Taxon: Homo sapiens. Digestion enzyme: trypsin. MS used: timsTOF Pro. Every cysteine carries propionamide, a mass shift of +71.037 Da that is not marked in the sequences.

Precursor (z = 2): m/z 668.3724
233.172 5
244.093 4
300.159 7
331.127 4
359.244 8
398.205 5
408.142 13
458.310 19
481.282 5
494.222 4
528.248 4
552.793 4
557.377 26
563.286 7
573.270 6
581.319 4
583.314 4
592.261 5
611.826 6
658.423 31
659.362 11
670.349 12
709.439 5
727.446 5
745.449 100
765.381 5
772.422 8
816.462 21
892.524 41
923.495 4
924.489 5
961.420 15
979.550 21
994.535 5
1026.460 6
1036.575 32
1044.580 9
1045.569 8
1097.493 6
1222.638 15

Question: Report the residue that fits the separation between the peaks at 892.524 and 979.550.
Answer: Gap: 87.026 | Match: serine (S) | Residue mass: 87.032

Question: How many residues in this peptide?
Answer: 13 residues in total.

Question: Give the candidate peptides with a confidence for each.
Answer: LGEGSFSTVVLAR, probability 99%

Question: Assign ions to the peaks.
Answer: 359.244: y3, 458.310: y4, 557.377: y5, 658.423: y6, 745.449: y7, 892.524: y8, 979.550: y9, 1036.575: y10, 583.314: y11^2, 1222.638: y12, 611.826: y12^2, 300.159: b3, 727.446: y7-18, 481.282: y9-18^2, 573.270: b6-18, 659.362: p-18^2, 244.093: internal GEG, 331.127: internal GEGS

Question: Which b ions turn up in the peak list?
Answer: b3.